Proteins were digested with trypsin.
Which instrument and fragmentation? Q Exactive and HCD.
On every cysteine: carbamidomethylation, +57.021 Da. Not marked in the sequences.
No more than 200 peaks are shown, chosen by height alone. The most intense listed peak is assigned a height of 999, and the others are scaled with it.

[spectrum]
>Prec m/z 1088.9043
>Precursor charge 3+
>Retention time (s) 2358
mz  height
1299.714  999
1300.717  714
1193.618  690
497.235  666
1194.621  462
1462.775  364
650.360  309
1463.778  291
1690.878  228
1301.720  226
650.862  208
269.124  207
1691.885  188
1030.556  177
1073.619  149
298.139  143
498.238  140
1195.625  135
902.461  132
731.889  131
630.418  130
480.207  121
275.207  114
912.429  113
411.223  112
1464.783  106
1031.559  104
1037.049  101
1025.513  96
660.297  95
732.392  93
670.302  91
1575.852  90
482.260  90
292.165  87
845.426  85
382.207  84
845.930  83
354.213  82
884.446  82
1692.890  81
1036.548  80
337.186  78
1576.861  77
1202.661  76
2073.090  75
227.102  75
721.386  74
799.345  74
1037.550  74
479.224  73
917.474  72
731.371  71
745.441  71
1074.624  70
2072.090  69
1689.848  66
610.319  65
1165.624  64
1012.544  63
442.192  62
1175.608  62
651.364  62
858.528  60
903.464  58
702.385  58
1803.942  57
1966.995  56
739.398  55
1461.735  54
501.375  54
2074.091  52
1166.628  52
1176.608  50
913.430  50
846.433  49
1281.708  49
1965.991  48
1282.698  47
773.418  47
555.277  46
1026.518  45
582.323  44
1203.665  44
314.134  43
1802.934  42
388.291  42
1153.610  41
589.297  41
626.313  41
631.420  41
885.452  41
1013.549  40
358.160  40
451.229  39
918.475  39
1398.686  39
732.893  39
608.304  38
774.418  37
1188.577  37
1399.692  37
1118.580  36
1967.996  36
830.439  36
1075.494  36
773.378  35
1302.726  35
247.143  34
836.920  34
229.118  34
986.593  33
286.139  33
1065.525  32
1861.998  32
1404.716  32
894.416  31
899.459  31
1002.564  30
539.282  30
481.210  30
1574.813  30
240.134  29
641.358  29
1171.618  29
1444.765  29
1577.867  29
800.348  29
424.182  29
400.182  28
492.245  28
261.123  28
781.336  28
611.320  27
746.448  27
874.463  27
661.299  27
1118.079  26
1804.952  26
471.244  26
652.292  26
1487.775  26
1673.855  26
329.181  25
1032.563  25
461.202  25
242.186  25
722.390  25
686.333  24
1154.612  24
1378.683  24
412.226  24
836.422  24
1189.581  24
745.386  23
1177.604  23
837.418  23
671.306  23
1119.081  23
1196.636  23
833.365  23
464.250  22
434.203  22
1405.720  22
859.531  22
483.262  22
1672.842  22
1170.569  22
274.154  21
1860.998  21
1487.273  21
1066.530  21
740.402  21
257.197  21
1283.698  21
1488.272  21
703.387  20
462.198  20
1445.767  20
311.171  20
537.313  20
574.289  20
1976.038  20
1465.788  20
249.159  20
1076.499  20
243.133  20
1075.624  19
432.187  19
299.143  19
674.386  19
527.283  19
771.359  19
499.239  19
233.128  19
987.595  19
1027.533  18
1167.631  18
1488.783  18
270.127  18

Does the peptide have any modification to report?
None to report.

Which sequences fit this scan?
KYPAELAGSLYPNGIDIYPESQLDELIKK - 99%

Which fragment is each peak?
y2 = 275.207, y3 = 388.291, y4 = 501.375, y5 = 630.418, y6 = 745.441, y7 = 858.528, y8 = 986.593, y9 = 1073.619, y9²⁺ = 537.313, y10 = 1202.661, y11 = 1299.714, y11²⁺ = 650.360, y12 = 1462.775, y12²⁺ = 731.889, y13 = 1575.852, y14 = 1690.878, y16 = 1860.998, y18 = 2072.090, y18²⁺ = 1036.548, y19²⁺ = 1118.079, y27²⁺ = 1487.273, b2 = 292.165, b5 = 589.297, b6 = 702.385, b7 = 773.418, b8 = 830.439, b9 = 917.474, b10 = 1030.556, b11 = 1193.618, b13 = 1404.716, b14 = 1461.735, b14²⁺ = 731.371, b15 = 1574.813, b16 = 1689.848, b16²⁺ = 845.426, b17 = 1802.934, b18 = 1965.991, y2-H2O = 257.197, y11-H2O = 1281.708, y11-H2O²⁺ = 641.358, y12-H2O = 1444.765, y14-NH3 = 1673.855, y20-H2O²⁺ = 1165.624, b2-H2O = 274.154, b9-H2O = 899.459, b10-H2O = 1012.544, b11-H2O = 1175.608, b16-H2O²⁺ = 836.422, b16-NH3²⁺ = 836.920, a6 = 674.386, a10 = 1002.564, int. PE = 227.102, int. ID = 229.118, int. YP-CO = 233.128, int. IK = 242.186, int. EL = 243.133, int. YP = 261.123, int. PNG = 269.124, int. GID = 286.139, int. PAE = 298.139, int. SQL-H2O = 311.171, int. PES = 314.134, int. SQL = 329.181, int. LDE = 358.160, int. PNGI = 382.207, int. NGID = 400.182, int. PAEL = 411.223, int. YPNG = 432.187, int. PESQ = 442.192, int. YPAE = 461.202, int. LDEL = 471.244, int. PAELA = 482.260, int. PNGID = 497.235, int. PAELAG = 539.282, int. PESQL = 555.277, int. PNGIDI = 610.319, int. PESQLD = 670.302, int. PNG iso1 = 270.127, int. PAE iso1 = 299.143, int. PAEL iso1 = 412.226, int. PAELA iso1 = 483.262, int. PNGID iso1 = 498.238, int. PNGID iso2 = 499.239, int. PNGIDI iso1 = 611.320, y5 iso1 = 631.420, y11²⁺ iso1 = 650.862, y11²⁺ iso2 = 651.364, int. PESQLD iso1 = 671.306, b6 iso1 = 703.387, y12²⁺ iso1 = 732.392, y12²⁺ iso2 = 732.893, y6 iso1 = 746.448, b7 iso1 = 774.418, b16-NH3²⁺ iso1 = 837.418, b16²⁺ iso1 = 845.930, b16²⁺ iso2 = 846.433, y7 iso1 = 859.531, b9 iso1 = 918.475, y8 iso1 = 987.595, b10-H2O iso1 = 1013.549, b10 iso1 = 1031.559, b10 iso2 = 1032.563, y18²⁺ iso1 = 1037.049, y18²⁺ iso2 = 1037.550, y9 iso1 = 1074.624, y9 iso2 = 1075.624, y19²⁺ iso1 = 1118.580, y19²⁺ iso2 = 1119.081, b11-H2O iso1 = 1176.608, b11-H2O iso2 = 1177.604, b11 iso1 = 1194.621, b11 iso2 = 1195.625, b11 iso3 = 1196.636, y10 iso1 = 1203.665, y11 iso1 = 1300.717, y11 iso2 = 1301.720, y11 iso3 = 1302.726, b13 iso1 = 1405.720, y12-H2O iso1 = 1445.767, y12 iso1 = 1463.778, y12 iso2 = 1464.783, y12 iso3 = 1465.788, y27²⁺ iso1 = 1487.775, y27²⁺ iso2 = 1488.272, y27²⁺ iso3 = 1488.783, y13 iso1 = 1576.861, y13 iso2 = 1577.867, y14 iso1 = 1691.885, y14 iso2 = 1692.890, b17 iso1 = 1803.942, b17 iso2 = 1804.952, y16 iso1 = 1861.998, b18 iso1 = 1966.995, b18 iso2 = 1967.996, y18 iso1 = 2073.090, y18 iso2 = 2074.091

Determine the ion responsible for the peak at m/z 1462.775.
mz=1462.775; ion=y12; description=the last 12 residues (YPESQLDELIKK), charge 1+